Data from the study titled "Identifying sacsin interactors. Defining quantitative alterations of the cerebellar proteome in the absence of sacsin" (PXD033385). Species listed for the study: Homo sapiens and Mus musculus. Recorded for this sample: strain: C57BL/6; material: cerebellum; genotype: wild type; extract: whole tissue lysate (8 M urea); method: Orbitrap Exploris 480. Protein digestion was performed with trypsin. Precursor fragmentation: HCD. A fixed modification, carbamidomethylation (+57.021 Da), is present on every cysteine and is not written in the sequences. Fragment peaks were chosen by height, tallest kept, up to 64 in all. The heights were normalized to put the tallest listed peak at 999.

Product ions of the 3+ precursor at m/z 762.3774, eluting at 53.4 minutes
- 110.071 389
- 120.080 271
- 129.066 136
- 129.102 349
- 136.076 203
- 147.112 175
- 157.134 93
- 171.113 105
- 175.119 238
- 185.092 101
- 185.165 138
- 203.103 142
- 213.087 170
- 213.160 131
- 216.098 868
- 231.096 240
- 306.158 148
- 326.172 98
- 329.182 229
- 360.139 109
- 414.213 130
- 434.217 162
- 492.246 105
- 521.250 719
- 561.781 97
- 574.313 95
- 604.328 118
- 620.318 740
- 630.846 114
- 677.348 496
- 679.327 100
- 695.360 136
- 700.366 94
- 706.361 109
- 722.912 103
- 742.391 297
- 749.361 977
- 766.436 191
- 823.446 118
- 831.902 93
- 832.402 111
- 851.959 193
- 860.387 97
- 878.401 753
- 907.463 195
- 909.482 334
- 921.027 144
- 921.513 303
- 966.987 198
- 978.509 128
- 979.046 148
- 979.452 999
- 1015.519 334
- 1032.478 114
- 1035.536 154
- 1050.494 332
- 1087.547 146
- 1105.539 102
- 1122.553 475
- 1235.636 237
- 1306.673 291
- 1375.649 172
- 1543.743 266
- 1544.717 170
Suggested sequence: TNLYIHPAPDLATEEVSQMR
Estimated confidence: near certain, 99%
PTMs: none
Formula: C99H157N27O33S
Cleavages seen: 15 of 19
Source protein: Diacylglycerol kinase eta (Dgkh, D3YXJ0)
Taxon: Mus musculus
Observed mass: 2284.110 Da
Fragment annotation:
y8	979.452
y6	749.361
b2	216.098
y7	878.401
y5	620.318
y4	521.250
b10	1122.553
immonium H	110.071
y9	1050.494
b6	742.391
b12	1306.673
y14	1543.743
int. TE	231.096
y1	175.119
b11	1235.636
b3	329.182
immonium Y	136.076
y12	1375.649
int. PD	213.087
y3	434.217
y2	306.158
int. TE-CO	203.103
b13-H2O^2	695.360
int. YIH	414.213
y9-H2O	1032.478
y15-H2O^2 isotope	832.402
int. TEE	360.139
b4	492.246
b10-NH3	1105.539
int. PD-CO	185.092
y12-H2O^2	679.327
int. PDL	326.172
b10^2	561.781
y7-H2O	860.387
y15-H2O^2	831.902